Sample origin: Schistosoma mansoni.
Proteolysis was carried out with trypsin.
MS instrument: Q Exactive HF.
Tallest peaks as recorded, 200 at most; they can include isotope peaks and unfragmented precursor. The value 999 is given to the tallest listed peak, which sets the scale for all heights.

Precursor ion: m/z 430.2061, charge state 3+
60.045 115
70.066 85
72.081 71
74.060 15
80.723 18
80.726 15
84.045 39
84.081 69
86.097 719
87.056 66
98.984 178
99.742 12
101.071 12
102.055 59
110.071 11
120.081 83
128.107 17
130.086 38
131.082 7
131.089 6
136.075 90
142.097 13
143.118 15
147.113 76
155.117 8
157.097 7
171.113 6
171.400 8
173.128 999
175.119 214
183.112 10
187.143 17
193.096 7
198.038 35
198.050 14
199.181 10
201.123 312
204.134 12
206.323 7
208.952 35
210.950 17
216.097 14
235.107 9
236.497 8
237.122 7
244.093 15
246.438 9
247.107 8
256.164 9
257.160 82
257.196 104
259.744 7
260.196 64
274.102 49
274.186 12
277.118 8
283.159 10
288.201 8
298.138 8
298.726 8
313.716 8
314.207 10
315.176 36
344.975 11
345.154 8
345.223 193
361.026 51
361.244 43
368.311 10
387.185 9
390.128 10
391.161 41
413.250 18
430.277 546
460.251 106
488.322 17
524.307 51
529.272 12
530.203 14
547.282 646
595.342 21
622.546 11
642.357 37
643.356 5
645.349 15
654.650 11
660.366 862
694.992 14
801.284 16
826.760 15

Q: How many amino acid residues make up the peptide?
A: 11 residues in total.

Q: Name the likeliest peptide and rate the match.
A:
#1 NEFESSAYTLK - high

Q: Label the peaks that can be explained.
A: 147.113 [y1], 74.060 [y1++], 260.196 [y2], 361.244 [y3], 524.307 [y4], 595.342 [y5], 244.093 [b2], 391.161 [b3], 130.086 [y1-NH3], 87.056 [a1], 216.097 [a2], 60.045 [S immonium], 84.045 [E-H2O immonium], 84.081 [K-NH3 immonium], 86.097 [L/I immonium], 102.055 [E immonium], 120.081 [F immonium], 136.075 [Y immonium], 131.089 [y1-NH3 13C]

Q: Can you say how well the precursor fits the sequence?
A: The computed m/z is 430.2067; the error is therefore -1.4 ppm.

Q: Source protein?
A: Putative heat shock protein 70 (Hsp70) (G4V910), residues 558 to 568.

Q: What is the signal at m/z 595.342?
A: Identity of m/z 595.342: y5 - the last 5 residues (AYTLK), charge 1+.